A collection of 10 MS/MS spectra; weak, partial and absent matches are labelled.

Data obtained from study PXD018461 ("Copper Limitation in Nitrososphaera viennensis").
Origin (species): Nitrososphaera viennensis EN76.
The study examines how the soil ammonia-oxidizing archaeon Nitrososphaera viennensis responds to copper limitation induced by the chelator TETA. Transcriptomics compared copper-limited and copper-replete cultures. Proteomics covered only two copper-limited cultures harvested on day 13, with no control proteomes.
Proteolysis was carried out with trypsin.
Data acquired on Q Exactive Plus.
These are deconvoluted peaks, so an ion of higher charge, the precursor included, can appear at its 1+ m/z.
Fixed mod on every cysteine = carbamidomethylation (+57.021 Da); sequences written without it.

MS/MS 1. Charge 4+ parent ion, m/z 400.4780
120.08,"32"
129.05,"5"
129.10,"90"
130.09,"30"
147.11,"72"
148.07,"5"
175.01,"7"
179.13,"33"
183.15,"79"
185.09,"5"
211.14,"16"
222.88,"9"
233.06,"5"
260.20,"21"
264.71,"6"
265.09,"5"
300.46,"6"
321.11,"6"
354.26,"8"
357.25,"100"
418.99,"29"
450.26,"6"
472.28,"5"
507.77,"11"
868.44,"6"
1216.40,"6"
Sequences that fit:
* KWLDREVSLDPIK | probable, 90%
Mods: none
Precursor error: +0.1 ppm
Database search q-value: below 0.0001
Source protein: Ketol-acid reductoisomerase (NADP(+)) (ilvC, A0A060HPS6)
Residues: 5-17
Stretches of unproven order: K1-S8
Peak annotations: y1 at 147.11, y2 at 260.20, y3 at 357.25, y3^2 at 179.13, y4 at 472.28, b8^2 at 507.77, y1-18 at 129.10, y1-17 at 130.09, internal-PI-28 at 183.15, internal-PI at 211.14

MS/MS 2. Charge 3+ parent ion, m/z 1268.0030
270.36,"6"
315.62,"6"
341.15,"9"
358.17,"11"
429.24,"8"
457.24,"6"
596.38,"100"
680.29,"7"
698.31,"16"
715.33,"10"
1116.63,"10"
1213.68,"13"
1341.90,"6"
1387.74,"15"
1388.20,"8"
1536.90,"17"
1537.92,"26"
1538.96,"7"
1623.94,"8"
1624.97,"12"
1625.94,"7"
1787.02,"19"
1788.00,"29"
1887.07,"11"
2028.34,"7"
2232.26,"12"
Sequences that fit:
* VSNGVEEVTLADSVGNPTFVYSPILNVEKFPPALAK | probable, 90%
Mods: none
Precursor error: -0.1 ppm
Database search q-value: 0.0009
Source protein: Uncharacterized protein (NVIE_017090, A0A060HS38)
Residues: 72-107
Stretches of unproven order: V1-G4, V8-L10, A11-V20, P23-L25, N26-F30, P31-K36
Peak annotations: y6 at 596.38, y11 at 1213.68, y14 at 1536.90, y15 at 1623.94, y16 at 1787.02, y26^2 at 1387.74, b4 at 358.17, b5 at 457.24, b7 at 715.33, b4-17 at 341.15, b7-17 at 698.31, a5 at 429.24

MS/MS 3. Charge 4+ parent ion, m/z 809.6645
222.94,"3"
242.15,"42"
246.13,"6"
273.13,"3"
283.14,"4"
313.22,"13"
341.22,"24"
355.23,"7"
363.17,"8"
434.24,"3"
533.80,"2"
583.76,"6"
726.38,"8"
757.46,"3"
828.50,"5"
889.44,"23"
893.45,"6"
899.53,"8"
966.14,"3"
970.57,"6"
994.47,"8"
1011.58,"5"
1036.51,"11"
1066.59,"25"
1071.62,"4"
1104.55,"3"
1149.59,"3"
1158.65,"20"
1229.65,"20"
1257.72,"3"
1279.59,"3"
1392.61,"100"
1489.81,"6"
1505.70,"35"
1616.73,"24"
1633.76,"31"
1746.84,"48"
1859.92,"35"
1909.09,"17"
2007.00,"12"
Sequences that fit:
* AGLVPLKSDANYFLIQLPEGDNSAEFRDR | probable, 90%
Mods: none
Precursor error: -0.6 ppm
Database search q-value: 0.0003
Source protein: Aminotransferase (NVIE_024330, A0A060HMI5)
Residues: 285-313
Stretches of unproven order: A1-L3, P5-N11, P18-E19, G20-D21, N22-R29
Peak annotations: y8 at 994.47, y10^2 at 583.76, y12 at 1392.61, y13 at 1505.70, y14 at 1633.76, y15 at 1746.84, y16 at 1859.92, y17 at 2007.00, b3 at 242.15, b4 at 341.22, b11 at 1066.59, b11^2 at 533.80, b12 at 1229.65, b14 at 1489.81, y14-17 at 1616.73, a4 at 313.22, internal-LIQ at 355.23

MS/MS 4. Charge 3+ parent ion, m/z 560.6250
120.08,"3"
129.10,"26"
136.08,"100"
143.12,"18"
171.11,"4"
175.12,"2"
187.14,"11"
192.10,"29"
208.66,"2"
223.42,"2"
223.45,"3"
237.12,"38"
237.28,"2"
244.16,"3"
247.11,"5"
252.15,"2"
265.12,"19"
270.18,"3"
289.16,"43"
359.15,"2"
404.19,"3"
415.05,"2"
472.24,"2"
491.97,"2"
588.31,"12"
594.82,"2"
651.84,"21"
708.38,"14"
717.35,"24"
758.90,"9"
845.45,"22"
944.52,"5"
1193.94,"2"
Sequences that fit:
* YTIDDKVKEALDNR | secure, 99%
Mods: none
Precursor error: +0.3 ppm
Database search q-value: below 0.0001
Source protein: Putative glyceraldehyde-3-phosphate dehydrogenase, phosphorylating (gap, A0A060HNE8)
Residues: 66-79
Stretches of unproven order: D4-K6, A10-L11
Peak annotations: y1 at 175.12, y2 at 289.16, y3 at 404.19, y5 at 588.31, y6 at 717.35, y7 at 845.45, y8 at 944.52, y11^2 at 651.84, y12^2 at 708.38, y13^2 at 758.90, b2 at 265.12, b2-18 at 247.11, a2 at 237.12, internal-DDK at 359.15, internal-IDDK at 472.24, imm. Y at 136.08

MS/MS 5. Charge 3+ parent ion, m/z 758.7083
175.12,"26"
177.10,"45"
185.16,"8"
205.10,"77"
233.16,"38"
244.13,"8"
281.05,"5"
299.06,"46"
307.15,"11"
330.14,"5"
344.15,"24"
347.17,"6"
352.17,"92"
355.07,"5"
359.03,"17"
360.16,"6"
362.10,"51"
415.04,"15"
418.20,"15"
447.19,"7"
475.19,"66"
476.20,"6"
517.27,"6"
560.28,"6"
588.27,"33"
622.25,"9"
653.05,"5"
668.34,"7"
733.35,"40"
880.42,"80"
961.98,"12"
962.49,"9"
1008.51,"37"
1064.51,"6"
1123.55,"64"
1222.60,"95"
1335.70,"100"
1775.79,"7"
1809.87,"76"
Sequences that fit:
* FGFIDDMIIVDKFSEVAGDR | secure, 99%
Mods: none
Precursor error: -0.3 ppm
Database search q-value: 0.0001
Source protein: 5-formaminoimidazole-4-carboxamide-1-(Beta)-D-ribofuranosyl 5'-monophosphate ligase (purP1, A0A060HJF9)
Residues: 13-32
Stretches of unproven order: F1-G2, D5-I8, S14-E15, G18-D19
Peak annotations: y1 at 175.12, y3 at 347.17, y4 at 418.20, y5 at 517.27, y7 at 733.35, y8 at 880.42, y9 at 1008.51, y10 at 1123.55, y11 at 1222.60, y12 at 1335.70, y12^2 at 668.34, y16 at 1809.87, y17^2 at 961.98, b2 at 205.10, b3 at 352.17, y3-17 at 330.14, a2 at 177.10, internal-DK at 244.13, internal-IDD at 344.15, internal-DMI at 360.16, internal-DDM at 362.10, internal-IDDM at 475.19

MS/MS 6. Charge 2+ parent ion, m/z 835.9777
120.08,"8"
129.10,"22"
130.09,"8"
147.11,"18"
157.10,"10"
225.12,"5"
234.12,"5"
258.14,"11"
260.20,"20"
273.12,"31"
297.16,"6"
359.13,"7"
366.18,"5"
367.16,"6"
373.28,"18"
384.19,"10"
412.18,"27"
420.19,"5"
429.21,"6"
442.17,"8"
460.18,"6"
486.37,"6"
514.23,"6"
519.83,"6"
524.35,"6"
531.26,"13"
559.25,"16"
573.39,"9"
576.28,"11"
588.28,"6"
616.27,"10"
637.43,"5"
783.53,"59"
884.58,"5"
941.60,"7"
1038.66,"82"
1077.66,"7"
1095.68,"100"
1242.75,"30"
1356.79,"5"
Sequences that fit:
* GVTGNFGPGTPLSIIIK | secure, 99%
Mods: none
Precursor error: +0.3 ppm
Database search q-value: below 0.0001
Source protein: Methylmalonyl-CoA mutase, small subunit, C-terminus (NVIE_028640, A0A060HKU6)
Residues: 122-138
Stretches of unproven order: G1-V2, P11-L12
Peak annotations: y1 at 147.11, y2 at 260.20, y3 at 373.28, y4 at 486.37, y5 at 573.39, y7 at 783.53, y8 at 884.58, y9 at 941.60, y10 at 1038.66, y10^2 at 519.83, y11 at 1095.68, y12 at 1242.75, y13 at 1356.79, b2 at 157.10, b3 at 258.14, b5 at 429.21, b6 at 576.28, y1-17 at 130.09, y11-18 at 1077.66, b4-18 at 297.16, b5-17 at 412.18, b6-17 at 559.25, b7-17 at 616.27, a2 at 129.10, internal-TGN at 273.12, internal-TGNF at 420.19, internal-PLSII at 524.35, internal-PLSIII at 637.43, imm. F at 120.08

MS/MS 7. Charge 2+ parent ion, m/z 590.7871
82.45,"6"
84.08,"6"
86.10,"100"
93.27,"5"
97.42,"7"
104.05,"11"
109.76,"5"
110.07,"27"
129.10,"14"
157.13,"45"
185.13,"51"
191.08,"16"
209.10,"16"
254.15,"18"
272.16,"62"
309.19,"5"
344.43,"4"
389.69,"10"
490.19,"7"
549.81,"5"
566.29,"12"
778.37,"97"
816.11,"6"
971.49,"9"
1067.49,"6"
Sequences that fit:
* LASMPDYNAAK | secure, 99%
Mods: none
Precursor error: +0.2 ppm
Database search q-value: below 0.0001
Source protein: Alkyl hydroperoxide reductase (NVIE_013750, A0A060HG58)
Residues: 124-134
Stretches of unproven order: P5-D6, Y7-K11
Peak annotations: y5 at 566.29, y7 at 778.37, y7^2 at 389.69, y10 at 1067.49, b2 at 185.13, b3 at 272.16, y1-18 at 129.10, b3-18 at 254.15, a2 at 157.13, internal-PDYN at 490.19, imm. K-17 at 84.08, imm. L/I at 86.10, imm. M at 104.05

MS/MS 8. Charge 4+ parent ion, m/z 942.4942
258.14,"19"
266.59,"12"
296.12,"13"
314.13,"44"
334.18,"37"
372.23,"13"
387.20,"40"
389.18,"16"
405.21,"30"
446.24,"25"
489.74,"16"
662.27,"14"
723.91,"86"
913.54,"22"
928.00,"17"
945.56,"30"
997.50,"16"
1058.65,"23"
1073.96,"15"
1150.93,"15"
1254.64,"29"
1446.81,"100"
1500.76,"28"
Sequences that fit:
* VFSAVAQAGADRVDIPDTVGYSTPQYITELVKEVK | uncertain, 60%
Peak annotations: y8 at 945.56, y9 at 1058.65, y12 at 1446.81, y12^2 at 723.91, y16^2 at 928.00, b3 at 334.18, b4 at 405.21, b15 at 1500.76, b4-18 at 387.20, b13-18 at 1254.64, internal-KE at 258.14, internal-PDT-18 at 296.12, internal-PDT at 314.13, internal-PQY at 389.18

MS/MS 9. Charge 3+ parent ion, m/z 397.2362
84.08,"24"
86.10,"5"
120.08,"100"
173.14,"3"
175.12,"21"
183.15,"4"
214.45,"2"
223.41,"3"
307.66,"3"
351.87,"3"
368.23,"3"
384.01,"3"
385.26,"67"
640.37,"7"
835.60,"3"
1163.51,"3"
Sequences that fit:
* KVLESTFPLR | uncertain, 60%
Peak annotations: y1 at 175.12, y3 at 385.26, y3-17 at 368.23, b6-18 at 640.37, imm. K-17 at 84.08, imm. L/I at 86.10, imm. F at 120.08

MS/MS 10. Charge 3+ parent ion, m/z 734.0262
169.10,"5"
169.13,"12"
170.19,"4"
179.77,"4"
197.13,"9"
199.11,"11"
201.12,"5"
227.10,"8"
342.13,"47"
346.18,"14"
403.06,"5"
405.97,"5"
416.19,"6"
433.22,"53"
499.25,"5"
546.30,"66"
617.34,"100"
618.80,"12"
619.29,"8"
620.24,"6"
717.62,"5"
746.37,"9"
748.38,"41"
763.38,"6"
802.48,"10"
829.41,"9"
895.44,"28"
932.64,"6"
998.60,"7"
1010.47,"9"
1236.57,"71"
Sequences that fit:
* FSSETIVTVPEDFMAISNGR | probable, 90%
Mods: none
Precursor error: +2.3 ppm
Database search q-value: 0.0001
Source protein: Putative membrane alanyl aminopeptidase (NVIE_018390, A0A060HHL3)
Residues: 155-174
Stretches of unproven order: F1-V9, P10-E11, N18-R20
Peak annotations: y3 at 346.18, y4 at 433.22, y5 at 546.30, y6 at 617.34, y7 at 748.38, y8 at 895.44, y9 at 1010.47, y11 at 1236.57, y4-17 at 416.19, b7-18 at 746.37, internal-VP-28 at 169.13, internal-VP at 197.13, internal-PE-28 at 199.11, internal-VT at 201.12, internal-PE at 227.10, internal-PED at 342.13, internal-PEDFM at 620.24